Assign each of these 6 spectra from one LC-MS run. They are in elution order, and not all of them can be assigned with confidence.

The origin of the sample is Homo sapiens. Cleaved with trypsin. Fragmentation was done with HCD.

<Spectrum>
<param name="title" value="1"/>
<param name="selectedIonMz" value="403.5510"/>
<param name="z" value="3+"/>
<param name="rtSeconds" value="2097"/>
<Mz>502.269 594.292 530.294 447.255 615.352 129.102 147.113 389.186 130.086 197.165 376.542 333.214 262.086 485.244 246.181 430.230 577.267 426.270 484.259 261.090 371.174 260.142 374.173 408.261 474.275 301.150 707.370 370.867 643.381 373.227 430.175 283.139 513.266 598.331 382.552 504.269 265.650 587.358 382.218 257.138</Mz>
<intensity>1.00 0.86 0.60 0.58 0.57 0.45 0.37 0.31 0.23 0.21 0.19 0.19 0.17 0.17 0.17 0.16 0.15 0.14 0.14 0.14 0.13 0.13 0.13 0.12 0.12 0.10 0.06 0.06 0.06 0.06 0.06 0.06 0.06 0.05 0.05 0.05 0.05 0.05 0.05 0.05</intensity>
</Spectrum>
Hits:
- KMELLM[+15.9949]NSVK (0.99)
PTMs: oxidation on M6
Explained intensity: 87%
Bond coverage: 8 of 9
Source protein: tRNA-uridine aminocarboxypropyltransferase 2 (DTWD2, Q8NBA8)
Ion assignments: 147.113 -> y1, 246.181 -> y2, 333.214 -> y3, 447.255 -> y4, 594.292 -> y5, 707.370 -> y6, 260.142 -> b2, 389.186 -> b3, 502.269 -> b4, 615.352 -> b5, 129.102 -> y1-H2O, 130.086 -> y1-NH3, 430.230 -> y4-NH3, 530.294 -> y5-CH4SO, 577.267 -> y5-NH3, 643.381 -> y6-CH4SO, 371.174 -> b3-H2O, 484.259 -> b4-H2O, 485.244 -> b4-NH3, 598.331 -> b5-NH3, 474.275 -> a4, 587.358 -> a5, 382.218 -> precursor-CH4SO(3+), 261.090 -> int ME, 262.086 -> int M[+15.9949]N, 283.139 -> int NSV-H2O, 301.150 -> int NSV, 374.173 -> int MEL, 382.552 -> precursor-CH4SO(3+) M+1

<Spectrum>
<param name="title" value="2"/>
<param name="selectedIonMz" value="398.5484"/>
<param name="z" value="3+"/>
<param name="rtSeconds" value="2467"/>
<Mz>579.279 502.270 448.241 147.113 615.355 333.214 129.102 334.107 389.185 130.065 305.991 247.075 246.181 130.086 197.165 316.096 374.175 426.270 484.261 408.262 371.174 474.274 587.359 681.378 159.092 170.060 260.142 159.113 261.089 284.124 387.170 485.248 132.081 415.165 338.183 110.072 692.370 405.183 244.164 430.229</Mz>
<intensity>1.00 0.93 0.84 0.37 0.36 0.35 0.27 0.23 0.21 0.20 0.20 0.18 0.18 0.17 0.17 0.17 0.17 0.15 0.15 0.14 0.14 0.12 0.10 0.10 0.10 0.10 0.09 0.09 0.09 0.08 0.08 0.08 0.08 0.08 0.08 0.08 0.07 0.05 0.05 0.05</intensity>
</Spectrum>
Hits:
- KMELLMN[+0.9840]SVK (0.99)
PTMs: deamidation on N7
Explained intensity: 77%
Bond coverage: 8 of 9
Source protein: tRNA-uridine aminocarboxypropyltransferase 2 (DTWD2, Q8NBA8)
Ion assignments: 147.113 -> y1, 246.181 -> y2, 333.214 -> y3, 448.241 -> y4, 579.279 -> y5, 692.370 -> y6, 260.142 -> b2, 389.185 -> b3, 502.270 -> b4, 615.355 -> b5, 129.102 -> y1-H2O, 130.086 -> y1-NH3, 430.229 -> y4-H2O, 371.174 -> b3-H2O, 484.261 -> b4-H2O, 485.248 -> b4-NH3, 474.274 -> a4, 587.359 -> a5, 247.075 -> int MN[+0.9840], 261.089 -> int ME, 316.096 -> int MN[+0.9840]S-H2O, 334.107 -> int MN[+0.9840]S, 374.175 -> int MEL

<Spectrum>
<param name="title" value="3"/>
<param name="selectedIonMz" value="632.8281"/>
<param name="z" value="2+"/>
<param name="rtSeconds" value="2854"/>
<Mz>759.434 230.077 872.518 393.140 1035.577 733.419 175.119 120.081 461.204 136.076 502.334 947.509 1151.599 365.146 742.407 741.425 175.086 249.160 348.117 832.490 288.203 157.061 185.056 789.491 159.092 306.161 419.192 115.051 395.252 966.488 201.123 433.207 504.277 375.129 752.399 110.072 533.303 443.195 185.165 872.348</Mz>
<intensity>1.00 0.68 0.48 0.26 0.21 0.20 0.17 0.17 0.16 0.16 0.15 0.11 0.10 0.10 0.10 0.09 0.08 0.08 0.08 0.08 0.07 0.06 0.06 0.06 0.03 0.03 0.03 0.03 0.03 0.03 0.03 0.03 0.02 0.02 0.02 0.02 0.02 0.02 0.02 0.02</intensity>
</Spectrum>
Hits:
- NN[+0.9840]YIQETLLR (0.60)
- N[+0.9840]NYIQETLLR (0.30)
Positional isomers that this scan does not fully resolve.
Source protein: tRNA-uridine aminocarboxypropyltransferase 2 (DTWD2, Q8NBA8)
Ion assignments under the best match: 175.119 -> y1, 288.203 -> y2, 502.334 -> y4, 759.434 -> y6, 872.518 -> y7, 1035.577 -> y8, 230.077 -> b2, 393.140 -> b3, 741.425 -> y6-H2O, 742.407 -> y6-NH3, 375.129 -> b3-H2O, 365.146 -> a3, 136.076 -> imm(Y)

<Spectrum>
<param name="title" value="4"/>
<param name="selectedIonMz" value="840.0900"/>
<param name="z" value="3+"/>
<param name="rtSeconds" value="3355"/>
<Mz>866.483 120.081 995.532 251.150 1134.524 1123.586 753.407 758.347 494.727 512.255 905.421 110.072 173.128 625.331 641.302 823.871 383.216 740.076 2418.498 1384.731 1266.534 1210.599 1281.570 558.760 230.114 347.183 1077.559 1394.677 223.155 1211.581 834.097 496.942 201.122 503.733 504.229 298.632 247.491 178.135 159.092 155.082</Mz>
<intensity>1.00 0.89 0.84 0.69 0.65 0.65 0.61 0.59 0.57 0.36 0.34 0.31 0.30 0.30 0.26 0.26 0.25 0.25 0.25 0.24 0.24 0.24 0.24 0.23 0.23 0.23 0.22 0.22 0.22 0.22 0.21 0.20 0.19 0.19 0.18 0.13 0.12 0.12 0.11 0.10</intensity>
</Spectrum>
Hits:
- HLNYTEFTQFLQELQLEHAR via the M+1 peak (0.90)
PTMs: none
Explained intensity: 73%
Bond coverage: 13 of 19
Source protein: Electrogenic aspartate/glutamate antiporter SLC25A12, mitochondrial (SLC25A12, O75746)
Ion assignments: 383.216 -> y3, 512.255 -> y4, 625.331 -> y5, 753.407 -> y6, 866.483 -> y7, 995.532 -> y8, 1123.586 -> y9, 251.150 -> b2, 758.347 -> b6, 905.421 -> b7, 503.733 -> b8(2+), 1134.524 -> b9, 1281.570 -> b10, 641.302 -> b10(2+), 1394.677 -> b11, 347.183 -> b3-H2O, 494.727 -> b8-H2O(2+), 558.760 -> b9-H2O(2+), 223.155 -> a2, 230.114 -> int TQ, 110.072 -> imm(H), 120.081 -> imm(F)

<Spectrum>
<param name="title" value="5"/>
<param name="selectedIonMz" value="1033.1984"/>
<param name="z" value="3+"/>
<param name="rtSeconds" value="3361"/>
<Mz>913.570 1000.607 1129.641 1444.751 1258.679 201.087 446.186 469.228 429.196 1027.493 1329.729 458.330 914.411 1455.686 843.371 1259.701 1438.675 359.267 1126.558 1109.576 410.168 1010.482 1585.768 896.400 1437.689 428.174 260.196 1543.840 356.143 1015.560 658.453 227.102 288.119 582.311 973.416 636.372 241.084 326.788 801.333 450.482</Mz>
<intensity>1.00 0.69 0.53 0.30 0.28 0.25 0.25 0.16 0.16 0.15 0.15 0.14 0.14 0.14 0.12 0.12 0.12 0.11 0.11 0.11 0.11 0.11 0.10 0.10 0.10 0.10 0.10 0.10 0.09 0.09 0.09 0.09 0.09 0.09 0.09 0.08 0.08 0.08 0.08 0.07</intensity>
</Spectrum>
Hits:
- ASSEAPEELIVEAEVVDAEESPSATVVVIK (0.99)
PTMs: none
Explained intensity: 81%
Bond coverage: 17 of 29
Source protein: Protein MGARP (MGARP, Q8TDB4)
Ion assignments: 260.196 -> y2, 359.267 -> y3, 458.330 -> y4, 658.453 -> y6, 913.570 -> y9, 1000.607 -> y10, 1129.641 -> y11, 1258.679 -> y12, 1329.729 -> y13, 1444.751 -> y14, 1543.840 -> y15, 446.186 -> b5, 801.333 -> b8, 914.411 -> b9, 1027.493 -> b10, 1126.558 -> b11, 1455.686 -> b14, 428.174 -> b5-H2O, 896.400 -> b9-H2O, 1437.689 -> b14-H2O, 201.087 -> int EA, 227.102 -> int PE, 288.119 -> int SEA, 356.143 -> int PEE, 429.196 -> int VEAE, 469.228 -> int PEEL, 582.311 -> int PEELI

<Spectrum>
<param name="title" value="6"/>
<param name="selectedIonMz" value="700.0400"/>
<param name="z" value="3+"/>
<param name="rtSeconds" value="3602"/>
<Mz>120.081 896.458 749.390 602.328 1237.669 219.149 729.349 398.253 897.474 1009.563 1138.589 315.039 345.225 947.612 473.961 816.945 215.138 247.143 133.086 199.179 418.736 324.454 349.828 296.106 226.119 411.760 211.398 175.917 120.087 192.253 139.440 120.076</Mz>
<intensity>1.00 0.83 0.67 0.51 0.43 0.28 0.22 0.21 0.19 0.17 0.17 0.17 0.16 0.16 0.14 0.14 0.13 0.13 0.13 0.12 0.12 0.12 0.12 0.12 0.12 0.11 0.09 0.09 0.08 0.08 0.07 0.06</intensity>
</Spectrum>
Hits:
- FVSSPQTIVELFFQEVAR via the M+1 peak (0.90)
PTMs: none
Explained intensity: 68%
Bond coverage: 8 of 17
Source protein: Nuclear pore complex protein Nup160 (NUP160, Q12769)
Ion assignments: 345.225 -> y3, 602.328 -> y5, 749.390 -> y6, 896.458 -> y7, 1009.563 -> y8, 1138.589 -> y9, 1237.669 -> y10, 247.143 -> b2, 729.349 -> b7-H2O, 219.149 -> a2, 215.138 -> int TI, 226.119 -> int PQ, 120.081 -> imm(F)